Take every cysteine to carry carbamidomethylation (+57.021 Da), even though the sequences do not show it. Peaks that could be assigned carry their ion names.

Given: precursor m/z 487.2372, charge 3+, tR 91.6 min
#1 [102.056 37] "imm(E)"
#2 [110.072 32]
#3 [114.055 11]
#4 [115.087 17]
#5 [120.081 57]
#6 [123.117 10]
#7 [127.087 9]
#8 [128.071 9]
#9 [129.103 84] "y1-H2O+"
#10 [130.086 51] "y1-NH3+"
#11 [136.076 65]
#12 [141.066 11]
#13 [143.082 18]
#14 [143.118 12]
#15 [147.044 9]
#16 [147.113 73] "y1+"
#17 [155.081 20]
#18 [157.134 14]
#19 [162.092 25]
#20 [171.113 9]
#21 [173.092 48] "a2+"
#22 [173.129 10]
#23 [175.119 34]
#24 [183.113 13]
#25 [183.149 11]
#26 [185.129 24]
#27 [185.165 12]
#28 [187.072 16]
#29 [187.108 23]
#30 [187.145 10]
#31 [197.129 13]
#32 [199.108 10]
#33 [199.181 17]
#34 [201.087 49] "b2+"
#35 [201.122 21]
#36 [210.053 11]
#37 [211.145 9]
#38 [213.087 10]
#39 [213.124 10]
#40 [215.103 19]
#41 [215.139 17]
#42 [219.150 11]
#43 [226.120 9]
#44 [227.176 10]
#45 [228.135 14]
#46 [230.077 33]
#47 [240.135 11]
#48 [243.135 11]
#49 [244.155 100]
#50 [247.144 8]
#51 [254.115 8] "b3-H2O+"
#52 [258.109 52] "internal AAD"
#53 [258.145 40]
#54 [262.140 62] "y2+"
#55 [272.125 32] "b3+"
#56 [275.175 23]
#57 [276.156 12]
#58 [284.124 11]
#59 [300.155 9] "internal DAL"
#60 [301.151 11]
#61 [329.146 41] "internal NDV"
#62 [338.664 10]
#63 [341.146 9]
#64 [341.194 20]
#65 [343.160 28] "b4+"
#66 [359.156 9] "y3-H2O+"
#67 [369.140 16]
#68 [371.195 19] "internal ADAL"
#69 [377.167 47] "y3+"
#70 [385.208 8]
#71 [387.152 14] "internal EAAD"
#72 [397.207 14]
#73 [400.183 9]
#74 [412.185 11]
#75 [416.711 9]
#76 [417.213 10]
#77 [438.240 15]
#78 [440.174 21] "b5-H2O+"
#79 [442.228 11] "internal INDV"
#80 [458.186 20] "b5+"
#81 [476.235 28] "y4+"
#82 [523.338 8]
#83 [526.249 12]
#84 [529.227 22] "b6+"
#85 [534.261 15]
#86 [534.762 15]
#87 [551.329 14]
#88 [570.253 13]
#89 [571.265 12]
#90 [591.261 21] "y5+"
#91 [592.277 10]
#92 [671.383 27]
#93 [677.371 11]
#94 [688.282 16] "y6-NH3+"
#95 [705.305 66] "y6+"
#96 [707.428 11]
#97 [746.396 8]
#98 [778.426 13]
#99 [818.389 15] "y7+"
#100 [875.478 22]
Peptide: AEAADALINDVDDK, probability 99%
Modifications: none
Formula: C60H98N16O26
Calculated mass: 1458.6838 Da
Precursor mass error: +4.1 ppm
Cleavages seen: 12 of 13
Protein: Cytochrome c domain-containing protein (cyc-1, Q18853)
Location: 100-113
Taxon: Caenorhabditis elegans
Measured neutral mass: 1458.690 Da
Stretches of unproven order: A1-E2

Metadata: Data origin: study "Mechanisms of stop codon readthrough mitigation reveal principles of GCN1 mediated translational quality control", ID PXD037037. The study covers Caenorhabditis elegans and Homo sapiens. The proteins underwent trypsin digestion. How were the spectra acquired? On Q Exactive HF, using HCD.